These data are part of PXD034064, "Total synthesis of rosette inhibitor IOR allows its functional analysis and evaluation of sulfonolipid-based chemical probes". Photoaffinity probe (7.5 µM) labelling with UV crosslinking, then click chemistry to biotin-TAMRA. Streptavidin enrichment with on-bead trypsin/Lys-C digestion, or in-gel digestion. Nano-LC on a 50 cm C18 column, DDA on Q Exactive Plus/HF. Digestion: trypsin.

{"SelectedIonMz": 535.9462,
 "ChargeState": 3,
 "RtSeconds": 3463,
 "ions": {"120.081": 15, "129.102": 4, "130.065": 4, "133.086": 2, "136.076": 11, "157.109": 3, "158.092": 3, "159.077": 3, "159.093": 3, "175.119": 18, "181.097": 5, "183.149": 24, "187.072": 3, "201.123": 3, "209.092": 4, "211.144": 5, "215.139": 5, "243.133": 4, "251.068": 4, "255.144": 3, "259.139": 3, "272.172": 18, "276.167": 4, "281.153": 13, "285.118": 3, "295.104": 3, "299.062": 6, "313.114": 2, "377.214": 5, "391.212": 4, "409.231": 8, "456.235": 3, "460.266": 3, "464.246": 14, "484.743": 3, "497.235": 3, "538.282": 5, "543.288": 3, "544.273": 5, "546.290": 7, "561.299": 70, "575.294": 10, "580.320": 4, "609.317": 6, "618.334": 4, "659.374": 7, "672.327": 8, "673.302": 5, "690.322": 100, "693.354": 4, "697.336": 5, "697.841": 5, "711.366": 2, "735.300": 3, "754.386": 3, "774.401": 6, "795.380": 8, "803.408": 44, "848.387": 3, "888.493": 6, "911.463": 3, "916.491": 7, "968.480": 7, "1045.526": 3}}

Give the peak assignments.
120.08 -> immonium F | 157.11 -> y1-H2O | 158.09 -> y1-NH3 | 175.12 -> y1 | 215.14 -> IE-CO internal | 243.13 -> IE internal | 259.14 -> y2-NH3 | 276.17 -> y2 | 281.15 -> y5++ | 377.21 -> y3 | 460.27 -> b4 | 464.25 -> y4 | 543.29 -> y5-H2O | 544.27 -> y5-NH3 | 561.30 -> y5 | 575.29 -> b5 | 672.33 -> y6-H2O | 690.32 -> b6 | 803.41 -> b7 | 888.49 -> a8 | 916.49 -> b8 | 1045.53 -> b9

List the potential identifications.
- RGFVDDIIEPSTTR 0.99

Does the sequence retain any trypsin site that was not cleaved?
1 altogether: after R1.

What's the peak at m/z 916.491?
m/z 916.491 is labelled b8, which refers to the first 8 residues (RGFVDDII), charge 1+.

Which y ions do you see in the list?
y1, y2, y3, y4 and y5.